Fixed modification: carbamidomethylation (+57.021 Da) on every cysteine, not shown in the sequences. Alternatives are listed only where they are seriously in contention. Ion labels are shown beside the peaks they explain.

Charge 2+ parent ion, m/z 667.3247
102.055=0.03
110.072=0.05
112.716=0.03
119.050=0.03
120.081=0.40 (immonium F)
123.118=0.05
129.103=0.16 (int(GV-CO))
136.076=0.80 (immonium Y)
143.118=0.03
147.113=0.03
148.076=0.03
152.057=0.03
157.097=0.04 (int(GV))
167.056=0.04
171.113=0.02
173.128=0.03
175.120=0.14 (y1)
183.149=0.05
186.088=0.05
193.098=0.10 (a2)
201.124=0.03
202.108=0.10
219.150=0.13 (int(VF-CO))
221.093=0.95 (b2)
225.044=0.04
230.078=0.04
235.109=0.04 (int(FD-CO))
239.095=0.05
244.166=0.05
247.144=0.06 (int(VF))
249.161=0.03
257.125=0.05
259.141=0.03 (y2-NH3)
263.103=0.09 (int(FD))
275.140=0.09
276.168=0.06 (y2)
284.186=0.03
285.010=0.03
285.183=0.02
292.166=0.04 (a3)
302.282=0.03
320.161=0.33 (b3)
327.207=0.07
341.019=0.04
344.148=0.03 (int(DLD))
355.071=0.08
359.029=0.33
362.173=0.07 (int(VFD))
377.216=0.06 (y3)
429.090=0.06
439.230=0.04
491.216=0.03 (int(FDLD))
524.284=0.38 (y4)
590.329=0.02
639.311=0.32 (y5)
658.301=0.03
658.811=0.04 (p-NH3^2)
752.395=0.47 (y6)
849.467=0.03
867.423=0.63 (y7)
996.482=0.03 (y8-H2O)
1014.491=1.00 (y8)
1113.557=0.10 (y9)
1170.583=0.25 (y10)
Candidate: YGVFDLDFTTR 99%
Modifications: none
Precursor error: -0.1 ppm
Intensity explained: 79%
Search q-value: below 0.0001
Protein match: ADF-H domain-containing protein (Esi_0349_0021, D7FYP5)
Location: 66-76
Neutral mass: 1332.635 Da
Order taken from the database: none

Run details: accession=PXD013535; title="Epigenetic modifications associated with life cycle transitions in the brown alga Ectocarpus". The sample originates from Ectocarpus siliculosus. Experimental condition: strain: Ec32; material: histones from isolated nuclei; extract: acid-extracted histones, SDS-PAGE gel band, protease digest. Enzyme used for proteolysis: trypsin. Spectra were recorded on Q Exactive HF-X using HCD fragmentation.